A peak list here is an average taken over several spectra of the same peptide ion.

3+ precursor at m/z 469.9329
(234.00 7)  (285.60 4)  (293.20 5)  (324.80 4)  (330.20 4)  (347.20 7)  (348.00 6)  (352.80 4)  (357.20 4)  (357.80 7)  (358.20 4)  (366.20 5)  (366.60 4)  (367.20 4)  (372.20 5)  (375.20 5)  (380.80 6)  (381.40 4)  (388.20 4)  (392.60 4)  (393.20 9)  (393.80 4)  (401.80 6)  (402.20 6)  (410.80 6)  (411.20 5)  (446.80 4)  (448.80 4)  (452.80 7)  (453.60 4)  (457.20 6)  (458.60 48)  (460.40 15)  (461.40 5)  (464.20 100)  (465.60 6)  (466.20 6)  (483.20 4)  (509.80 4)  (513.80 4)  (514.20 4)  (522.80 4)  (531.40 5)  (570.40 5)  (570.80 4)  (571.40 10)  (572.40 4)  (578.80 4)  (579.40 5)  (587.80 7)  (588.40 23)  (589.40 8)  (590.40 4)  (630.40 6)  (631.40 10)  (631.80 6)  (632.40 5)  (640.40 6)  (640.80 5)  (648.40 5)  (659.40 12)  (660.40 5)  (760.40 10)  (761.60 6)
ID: KKDFETAQLLSK
Confidence: 99%
Theoretical neutral mass: 1406.7769 Da; Order not shown by the fragments: K1-D3, F4-E5, L10-K12
Fragment ions:
* 347.20 = y3
* 372.20 = b3
* 460.40 = y4
* 461.40 = y4 13C
* 464.20 = parent-H2O 3+
* 571.40 = y5-NH3
* 572.40 = y5-NH3 13C
* 588.40 = y5
* 589.40 = y5 13C
* 631.40 = b11 2+ or y11-H2O 2+
* 648.40 = b5
* 659.40 = y6
* 660.40 = y6 13C
* 760.40 = y7
* 761.60 = y7 13C

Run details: The sample analysed here came from Danio rerio. Fragmentation method: CID. Fragment tolerance: 0.5 m/z.